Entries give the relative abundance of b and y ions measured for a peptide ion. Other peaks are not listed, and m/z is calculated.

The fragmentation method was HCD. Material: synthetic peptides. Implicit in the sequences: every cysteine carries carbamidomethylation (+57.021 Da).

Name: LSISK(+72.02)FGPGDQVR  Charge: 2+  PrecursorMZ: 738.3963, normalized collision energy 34
175.119 -> 226 (y1+)
201.123 -> 187 (b2+)
274.187 -> 26 (y2+)
314.207 -> 39 (b3+)
336.177 -> 18 (y6++)
401.239 -> 91 (b4+)
402.246 -> 192 (y3+)
438.222 -> 9 (y8++)
517.273 -> 32 (y4+)
538.280 -> 17 (y9++)
574.294 -> 24 (y5+)
581.796 -> 19 (y10++)
601.356 -> 15 (b5+)
671.347 -> 417 (y6+)
728.369 -> 939 (y7+)
875.437 -> 999 (y8+)
1075.553 -> 258 (y9+)
1162.585 -> 520 (y10+)
1275.669 -> 67 (y11+)
1362.701 -> 42 (y12+)

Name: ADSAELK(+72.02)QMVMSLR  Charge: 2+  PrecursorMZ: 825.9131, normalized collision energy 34
175.119 -> 999 (y1+)
187.071 -> 267 (b2+)
288.203 -> 221 (y2+)
345.140 -> 231 (b4+)
375.235 -> 258 (y3+)
736.384 -> 116 (y6+)
864.443 -> 81 (y7+)

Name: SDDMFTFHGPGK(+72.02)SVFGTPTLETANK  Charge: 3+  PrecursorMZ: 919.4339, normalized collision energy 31
131.081 -> 28 (y2++)
147.113 -> 92 (y1+)
203.066 -> 310 (b2+)
261.156 -> 277 (y2+)
318.093 -> 824 (b3+)
332.193 -> 98 (y3+)
433.241 -> 267 (y4+)
437.237 -> 277 (y8++)
449.134 -> 93 (b4+)
487.761 -> 16 (y9++)
562.283 -> 360 (y5+)
596.202 -> 88 (b5+)
675.367 -> 134 (y6+)
697.250 -> 37 (b6+)
740.314 -> 42 (b13++)
776.415 -> 166 (y7+)
844.318 -> 39 (b7+)
873.468 -> 999 (y8+)
888.462 -> 61 (y17++)
942.417 -> 29 (b17++)
974.515 -> 43 (y9+)
981.377 -> 71 (b8+)
1031.537 -> 657 (y10+)
1038.399 -> 32 (b9+)
1081.050 -> 86 (y20++)
1154.584 -> 41 (y21++)
1162.531 -> 8 (b21++)
1178.605 -> 450 (y11+)
1192.473 -> 112 (b11+)
1277.674 -> 80 (y12+)
1364.706 -> 52 (y13+)
1392.589 -> 24 (b12+)
1479.621 -> 52 (b13+)
1564.822 -> 16 (y14+)
1578.689 -> 13 (b14+)
1782.779 -> 24 (b16+)

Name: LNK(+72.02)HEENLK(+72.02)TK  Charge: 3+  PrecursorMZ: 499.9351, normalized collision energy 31
147.113 -> 623 (y1+)
228.134 -> 225 (b2+)
248.160 -> 424 (y2+)
281.184 -> 12 (y4++)
283.158 -> 58 (b4++)
428.250 -> 116 (b3+)
448.277 -> 512 (y3+)
469.222 -> 92 (b7++)
525.764 -> 14 (b8++)
535.777 -> 374 (y8++)
561.361 -> 261 (y4+)
565.309 -> 86 (b4+)
625.822 -> 18 (b9++)
635.836 -> 206 (y9++)
675.404 -> 139 (y5+)
676.346 -> 24 (b10++)
692.857 -> 999 (y10++)
694.352 -> 93 (b5+)
804.446 -> 118 (y6+)
823.394 -> 62 (b6+)
933.489 -> 148 (y7+)
937.437 -> 105 (b7+)
1050.521 -> 13 (b8+)
1070.548 -> 256 (y8+)

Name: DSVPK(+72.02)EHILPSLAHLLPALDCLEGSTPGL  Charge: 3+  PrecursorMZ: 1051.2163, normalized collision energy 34
189.123 -> 64 (y2+)
286.176 -> 999 (y3+)
300.155 -> 55 (b5++)
387.224 -> 58 (y4+)
773.404 -> 44 (y8+)
798.923 -> 68 (b14++)
855.465 -> 91 (b15++)
865.405 -> 105 (b7+)
912.007 -> 74 (b16++)
978.489 -> 126 (b8+)
1091.573 -> 263 (b9+)
1275.658 -> 68 (b11+)
1388.742 -> 55 (b12+)
1459.779 -> 91 (b13+)
1596.838 -> 54 (b14+)
1823.006 -> 56 (b16+)

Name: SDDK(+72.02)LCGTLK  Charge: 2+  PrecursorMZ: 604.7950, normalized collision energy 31
147.113 -> 999 (y1+)
203.066 -> 233 (b2+)
260.197 -> 130 (y2+)
316.150 -> 454 (b5++)
318.093 -> 213 (b3+)
361.245 -> 189 (y3+)
418.266 -> 347 (y4+)
424.676 -> 61 (b7++)
518.209 -> 147 (b4+)
531.742 -> 51 (b9++)
578.297 -> 46 (y5+)
631.293 -> 102 (b5+)
848.345 -> 9 (b7+)

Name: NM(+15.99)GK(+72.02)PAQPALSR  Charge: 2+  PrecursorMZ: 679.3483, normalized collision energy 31
175.119 -> 73 (y1+)
262.086 -> 355 (b2+)
262.151 -> 46 (y2+)
319.107 -> 129 (b3+)
336.195 -> 5 (y6++)
344.160 -> 6 (b6++)
375.235 -> 23 (y3+)
408.189 -> 3 (b7++)
420.240 -> 41 (y8++)
446.272 -> 5 (y4+)
492.234 -> 12 (b9++)
519.223 -> 174 (b4+)
520.298 -> 21 (y9++)
543.325 -> 236 (y5+)
548.776 -> 2 (b10++)
622.327 -> 8 (y11++)
671.383 -> 44 (y6+)
687.313 -> 8 (b6+)
742.421 -> 35 (y7+)
815.372 -> 8 (b7+)
839.473 -> 999 (y8+)
1039.589 -> 38 (y9+)
1096.611 -> 190 (y10+)
1183.578 -> 1 (b11+)
1243.646 -> 1 (y11+)